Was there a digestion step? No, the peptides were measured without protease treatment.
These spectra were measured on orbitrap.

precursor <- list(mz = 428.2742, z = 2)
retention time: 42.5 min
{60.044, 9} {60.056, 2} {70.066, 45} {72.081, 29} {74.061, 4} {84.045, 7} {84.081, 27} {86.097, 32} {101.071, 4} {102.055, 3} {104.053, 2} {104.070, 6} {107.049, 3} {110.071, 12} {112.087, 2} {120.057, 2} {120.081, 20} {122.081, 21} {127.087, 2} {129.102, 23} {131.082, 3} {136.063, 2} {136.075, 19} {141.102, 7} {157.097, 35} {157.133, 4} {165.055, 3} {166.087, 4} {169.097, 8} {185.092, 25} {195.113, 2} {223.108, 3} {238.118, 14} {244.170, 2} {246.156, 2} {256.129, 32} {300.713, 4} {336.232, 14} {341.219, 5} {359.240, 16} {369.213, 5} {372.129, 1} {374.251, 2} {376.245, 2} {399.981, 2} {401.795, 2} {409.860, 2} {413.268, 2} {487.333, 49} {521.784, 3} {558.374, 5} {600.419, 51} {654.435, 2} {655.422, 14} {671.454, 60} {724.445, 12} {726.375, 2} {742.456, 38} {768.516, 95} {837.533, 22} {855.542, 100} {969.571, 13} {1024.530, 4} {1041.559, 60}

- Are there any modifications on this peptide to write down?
  Nope.

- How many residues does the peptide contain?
  8 residues long.

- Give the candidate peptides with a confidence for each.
  SPALKARL, 99%

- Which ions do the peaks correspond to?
  855.54 p; 671.45 y6; 600.42 y5; 487.33 y4; 70.07 P immonium; 157.10 a2; 256.13 b3; 86.10 L/I immonium; 84.08 K-17 immonium; 185.09 b2; 359.24 y3; 238.12 b3-18; 336.23 y6(2+); 724.45 b7; 60.04 a1; 169.10 PA internal; 141.10 PA-28 internal; 369.21 b4; 341.22 a4; 300.71 y5(2+); 376.25 y7-17(2+); 112.09 R-17 immonium; 654.44 y6-17; 244.17 y4(2+)

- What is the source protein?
  HEAT repeat-containing protein 5A (HEATR5A, Q86XA9), residues 1996 to 2003.